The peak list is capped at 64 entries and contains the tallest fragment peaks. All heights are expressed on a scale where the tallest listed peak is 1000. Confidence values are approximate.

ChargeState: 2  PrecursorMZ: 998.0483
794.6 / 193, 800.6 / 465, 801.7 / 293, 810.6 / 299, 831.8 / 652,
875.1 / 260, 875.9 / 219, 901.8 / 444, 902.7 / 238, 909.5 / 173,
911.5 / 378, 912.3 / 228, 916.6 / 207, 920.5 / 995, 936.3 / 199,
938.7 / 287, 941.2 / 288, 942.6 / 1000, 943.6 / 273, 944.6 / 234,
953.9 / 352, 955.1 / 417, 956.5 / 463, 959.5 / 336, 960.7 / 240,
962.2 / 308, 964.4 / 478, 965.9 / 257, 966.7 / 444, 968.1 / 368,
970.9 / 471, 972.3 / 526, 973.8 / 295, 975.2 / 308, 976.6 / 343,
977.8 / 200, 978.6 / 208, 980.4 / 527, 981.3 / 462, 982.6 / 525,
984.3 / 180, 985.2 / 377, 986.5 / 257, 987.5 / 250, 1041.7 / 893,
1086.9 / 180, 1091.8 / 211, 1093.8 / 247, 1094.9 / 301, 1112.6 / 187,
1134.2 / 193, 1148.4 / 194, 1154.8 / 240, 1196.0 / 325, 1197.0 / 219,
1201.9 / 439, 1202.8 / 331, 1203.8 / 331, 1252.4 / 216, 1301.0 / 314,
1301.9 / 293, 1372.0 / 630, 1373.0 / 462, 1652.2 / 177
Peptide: GVPVATVAVDNATN[Deamidated]GGLLAVR - 70%
Observed mass: 1994.082 Da
Fragment annotation: 920.5 y19++; 1372.0 y14; 800.6 y8; 1373.0 y14 iso1; 901.8 y9; 1201.9 y12; 1202.8 y12 iso1; 1196.0 b13; 1301.0 y13; 1094.9 b12; 801.7 y8 iso1; 1301.9 y13 iso1; 902.7 y9 iso1; 1197.0 b13 iso1; 794.6 b9; 1086.9 y11; 909.5 b10

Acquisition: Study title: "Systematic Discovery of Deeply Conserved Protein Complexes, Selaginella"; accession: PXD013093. Sample organism: Selaginella moellendorffii. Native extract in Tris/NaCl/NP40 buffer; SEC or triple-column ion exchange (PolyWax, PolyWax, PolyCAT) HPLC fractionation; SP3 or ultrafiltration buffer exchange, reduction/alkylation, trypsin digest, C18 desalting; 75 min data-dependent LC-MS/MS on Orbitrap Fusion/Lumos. Recorded for this sample: run type: fraction series; material: green tissue; extract: native protein extract, size exclusion chromatography; fraction: SEC fraction 12. For digestion, trypsin was used. Source instrument: Orbitrap Fusion Lumos. The fragment scans are low resolution (about ±0.5 m/z).